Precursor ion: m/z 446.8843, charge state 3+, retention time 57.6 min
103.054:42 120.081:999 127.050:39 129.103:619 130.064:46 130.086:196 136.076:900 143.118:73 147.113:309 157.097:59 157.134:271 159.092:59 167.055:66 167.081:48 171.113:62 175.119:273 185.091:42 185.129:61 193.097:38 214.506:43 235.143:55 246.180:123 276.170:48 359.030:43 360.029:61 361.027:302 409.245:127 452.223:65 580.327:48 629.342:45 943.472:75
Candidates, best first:
1. FKFDGDGYYVK, probability 0.99
Modifications: none
Theoretical neutral mass: 1337.6292 Da
Precursor error: +1.4 ppm
Bond coverage: 4 of 10
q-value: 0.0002
Measured neutral mass: 1337.631 Da
Labelled peaks:
* 120.081 = Imm-F
* 129.103 = y1-H2O
* 130.086 = y1-NH3
* 136.076 = Imm-Y
* 147.113 = y1
* 246.180 = y2
* 276.170 = b2
* 409.245 = y3

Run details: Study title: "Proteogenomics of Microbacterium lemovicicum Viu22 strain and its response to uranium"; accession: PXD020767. Biological source: Microbacterium sp. LEw-1055. Recorded for this sample: strain: Viu22. Proteolytic enzyme: trypsin. Acquisition was done on Q Exactive HF.